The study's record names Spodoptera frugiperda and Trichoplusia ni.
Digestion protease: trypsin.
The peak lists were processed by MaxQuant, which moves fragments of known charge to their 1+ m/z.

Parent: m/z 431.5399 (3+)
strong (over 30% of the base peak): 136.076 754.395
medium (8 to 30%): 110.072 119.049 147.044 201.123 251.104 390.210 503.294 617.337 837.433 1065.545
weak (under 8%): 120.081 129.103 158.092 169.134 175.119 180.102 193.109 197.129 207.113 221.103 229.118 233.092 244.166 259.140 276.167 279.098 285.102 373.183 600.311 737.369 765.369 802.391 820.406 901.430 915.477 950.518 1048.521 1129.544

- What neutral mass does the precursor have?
  By the relation M = (m/z − 1.00728) × 3, M is 1291.598 Da.

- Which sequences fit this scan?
    YDLM(+15.99)HNINTR, 99%

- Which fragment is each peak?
  - y1, 175.119
- y2, 276.167
- y3, 390.210
- y4, 503.294
- y5, 617.337
- y6, 754.395
- y7, 901.430
- y9, 1129.544
- b2, 279.098
- y1-NH3, 158.092
- y2-NH3, 259.140
- y3-NH3, 373.183
- y5-NH3, 600.311
- y6-NH3, 737.369
- y7-CH4SO, 837.433
- y8-CH4SO, 950.518
- y9-CH4SO, 1065.545
- a2, 251.104
- int. DL-CO, 201.123
- int. DL, 229.118
- int. M(+15.99)H, 285.102
- imm H, 110.072
- imm Y, 136.076

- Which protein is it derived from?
  Hydroxysteroid dehydrogenase-like protein 2 (LOC118264668, A0A2H1V6V2, Spodoptera frugiperda), residues 120 to 129 (shared; other genes: 1).

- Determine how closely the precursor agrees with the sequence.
  Theoretical m/z = 431.5399, thus error = 0.0 ppm.

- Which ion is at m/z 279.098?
  m/z 279.098 is identified as b2, representing the first 2 residues (YD), charge 1+.

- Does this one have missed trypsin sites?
  Zero.